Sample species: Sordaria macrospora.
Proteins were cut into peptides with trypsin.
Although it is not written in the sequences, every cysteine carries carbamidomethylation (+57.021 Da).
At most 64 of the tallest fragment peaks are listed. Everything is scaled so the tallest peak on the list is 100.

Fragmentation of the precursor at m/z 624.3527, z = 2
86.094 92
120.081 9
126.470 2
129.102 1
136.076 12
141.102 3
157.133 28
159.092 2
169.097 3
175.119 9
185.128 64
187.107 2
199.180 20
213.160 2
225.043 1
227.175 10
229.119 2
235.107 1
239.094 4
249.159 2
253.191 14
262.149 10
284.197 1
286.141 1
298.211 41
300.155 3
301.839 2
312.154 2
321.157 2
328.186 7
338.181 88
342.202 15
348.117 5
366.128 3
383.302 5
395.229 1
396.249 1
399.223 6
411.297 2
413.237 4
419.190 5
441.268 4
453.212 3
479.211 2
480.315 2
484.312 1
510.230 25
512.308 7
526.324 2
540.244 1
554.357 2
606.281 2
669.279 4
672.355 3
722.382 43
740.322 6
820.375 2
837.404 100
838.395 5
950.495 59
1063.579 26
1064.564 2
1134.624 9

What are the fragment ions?
mz,ion
175.12,y1 +R
338.18,y2 +Y
453.21,y3 +D
510.23,y4 +G
722.38,y6 +VL
837.40,y7 +D
950.50,y8 +L
1063.58,y9 +L
1134.62,y10 +A
185.13,b2 +LA
298.21,b3 +L
411.30,b4 +L
526.32,b5 +D
321.16,y2-17
820.38,y7-17
157.13,a2
383.30,a4
199.18,int LL-28
213.16,int VL
227.18,int LL
229.12,int LD
286.14,int LGD
328.19,int LDV
342.20,int LLD
413.24,int ALLD
441.27,int LLDV
86.09,immonium L/I
136.08,immonium Y

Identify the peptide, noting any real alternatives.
{"LALLDVLGDYR": "near certain"}
Likely interfering peptide: DSYLILDTLPAEYDSR/3 at m/z 624.31, with y2 262.15, b3 366.13, b4 479.21, y4 540.24, y6 740.32